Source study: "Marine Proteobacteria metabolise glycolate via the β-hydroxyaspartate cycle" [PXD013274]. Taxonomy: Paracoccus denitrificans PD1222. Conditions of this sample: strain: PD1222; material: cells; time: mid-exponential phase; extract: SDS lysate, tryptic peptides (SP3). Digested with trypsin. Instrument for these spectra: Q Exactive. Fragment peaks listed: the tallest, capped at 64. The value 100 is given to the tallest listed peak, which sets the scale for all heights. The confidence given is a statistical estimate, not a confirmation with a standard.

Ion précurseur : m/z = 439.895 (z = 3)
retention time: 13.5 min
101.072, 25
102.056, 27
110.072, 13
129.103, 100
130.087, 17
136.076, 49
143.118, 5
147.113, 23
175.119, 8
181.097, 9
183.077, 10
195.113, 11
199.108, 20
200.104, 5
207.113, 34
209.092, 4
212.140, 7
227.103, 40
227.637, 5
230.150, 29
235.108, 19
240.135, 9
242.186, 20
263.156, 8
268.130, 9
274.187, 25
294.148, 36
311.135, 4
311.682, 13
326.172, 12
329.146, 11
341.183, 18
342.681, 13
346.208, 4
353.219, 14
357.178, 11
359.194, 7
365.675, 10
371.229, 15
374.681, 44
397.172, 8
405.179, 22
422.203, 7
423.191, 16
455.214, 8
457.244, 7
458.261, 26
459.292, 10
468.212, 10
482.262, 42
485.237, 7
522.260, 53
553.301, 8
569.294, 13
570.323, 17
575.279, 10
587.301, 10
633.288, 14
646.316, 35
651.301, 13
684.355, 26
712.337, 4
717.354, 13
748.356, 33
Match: LKEAQPEVEM[Oxidation]K
Posterior probability: 0.99
Elemental formula: C56H96N14O20S | Calculated monoisotopic mass: 1316.6646 Da | Share of listed intensity explained: 57% | Cleavages seen: 8 of 10 | Protein: Trigger factor (tig, A1B0F4) | Protein positions: 32-42 | Taxon: Paracoccus denitrificans
Ions assigned:
101.072, 25 = Imm-Q
102.056, 27 = Imm-E
110.072, 13 = ?
129.103, 100 = y1-H2O
130.087, 17 = y1-NH3
136.076, 49 = ?
143.118, 5 = ?
147.113, 23 = y1
175.119, 8 = ?
181.097, 9 = ?
183.077, 10 = ?
195.113, 11 = ?
199.108, 20 = ?
200.104, 5 = ?
207.113, 34 = ?
209.092, 4 = ?
212.140, 7 = ?
227.103, 40 = ?
227.637, 5 = ?
230.150, 29 = y2-CH4SO
235.108, 19 = ?
240.135, 9 = ?
242.186, 20 = b2
263.156, 8 = ?
268.130, 9 = ?
274.187, 25 = ?
294.148, 36 = y2
311.135, 4 = int. EAQ-H2O
311.682, 13 = ?
326.172, 12 = int. PEV
329.146, 11 = int. EAQ
341.183, 18 = ?
342.681, 13 = y6-CH4SO(2+)
346.208, 4 = ?
353.219, 14 = b3-H2O
357.178, 11 = ?
359.194, 7 = y3-CH4SO
365.675, 10 = y6-H2O(2+)
371.229, 15 = b3
374.681, 44 = y6(2+)
397.172, 8 = ?
405.179, 22 = y3-H2O
422.203, 7 = ?
423.191, 16 = y3
455.214, 8 = int. PEVE
457.244, 7 = int. KEAQ
458.261, 26 = y4-CH4SO
459.292, 10 = ?
468.212, 10 = ?
482.262, 42 = ?
485.237, 7 = ?
522.260, 53 = y4
553.301, 8 = b5-NH3
569.294, 13 = ?
570.323, 17 = b5
575.279, 10 = ?
587.301, 10 = y5-CH4SO
633.288, 14 = y5-H2O
646.316, 35 = ?
651.301, 13 = y5
684.355, 26 = y6-CH4SO
712.337, 4 = ?
717.354, 13 = ?
748.356, 33 = y6